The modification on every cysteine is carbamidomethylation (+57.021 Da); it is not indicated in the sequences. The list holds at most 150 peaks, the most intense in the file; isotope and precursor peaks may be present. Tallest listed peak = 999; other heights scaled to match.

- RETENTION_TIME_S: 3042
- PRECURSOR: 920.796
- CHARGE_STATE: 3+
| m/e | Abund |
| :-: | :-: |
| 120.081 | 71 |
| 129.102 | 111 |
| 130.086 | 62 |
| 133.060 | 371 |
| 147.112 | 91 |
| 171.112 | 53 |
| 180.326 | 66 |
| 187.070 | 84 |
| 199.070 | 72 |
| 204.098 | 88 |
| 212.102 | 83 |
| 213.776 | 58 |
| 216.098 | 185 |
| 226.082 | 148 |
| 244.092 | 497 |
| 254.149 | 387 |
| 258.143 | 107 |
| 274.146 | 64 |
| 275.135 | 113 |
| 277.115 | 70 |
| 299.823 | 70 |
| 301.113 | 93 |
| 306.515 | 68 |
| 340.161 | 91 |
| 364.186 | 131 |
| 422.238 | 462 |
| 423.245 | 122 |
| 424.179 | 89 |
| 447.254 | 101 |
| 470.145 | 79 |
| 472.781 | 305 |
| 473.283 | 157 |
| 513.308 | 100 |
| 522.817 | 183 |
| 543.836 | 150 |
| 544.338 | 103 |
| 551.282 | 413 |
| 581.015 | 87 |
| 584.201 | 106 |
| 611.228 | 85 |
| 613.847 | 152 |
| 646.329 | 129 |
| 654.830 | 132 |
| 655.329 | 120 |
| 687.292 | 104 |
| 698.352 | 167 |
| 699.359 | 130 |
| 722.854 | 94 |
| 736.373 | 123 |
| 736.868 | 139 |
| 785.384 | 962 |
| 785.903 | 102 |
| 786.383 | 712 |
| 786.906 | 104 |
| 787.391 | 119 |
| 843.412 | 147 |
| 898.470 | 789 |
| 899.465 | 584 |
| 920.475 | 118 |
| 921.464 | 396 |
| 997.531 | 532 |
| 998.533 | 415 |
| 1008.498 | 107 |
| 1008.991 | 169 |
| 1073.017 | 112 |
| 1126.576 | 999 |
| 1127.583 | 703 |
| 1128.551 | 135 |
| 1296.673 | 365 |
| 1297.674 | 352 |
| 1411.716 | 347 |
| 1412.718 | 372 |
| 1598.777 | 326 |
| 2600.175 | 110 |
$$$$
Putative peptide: TELVALHRNEGEDGLEVLSFEFQK
Posterior probability: 0.90
PTMs: none; Chemical formula: C122H190N32O41; Bonds covered: 10 of 23; Protein's organism: Homo sapiens; Observed mass: 2759.366 Da
Fragment ions:
147.112  y1
422.238  y3
551.282  y4
698.352  y5
785.384  y6
898.470  y7
997.531  y8
1126.576  y9
1296.673  y11
1411.716  y12
129.102  y1-H2O
130.086  y1-NH3
258.143  y2-NH3
171.112  int(VA)
187.070  int(EG)
216.098  int(NE-CO)
226.082  int(NE-H2O)
244.092  int(NE)
301.113  int(NEG)
120.081  imm. F
423.245  y3 13C
699.359  y5 13C
786.383  y6 13C
787.391  y6 13C2
899.465  y7 13C
998.533  y8 13C
1127.583  y9 13C
1297.674  y11 13C
1412.718  y12 13C

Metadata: Source organism: Homo sapiens. Fragmentation was done with HCD.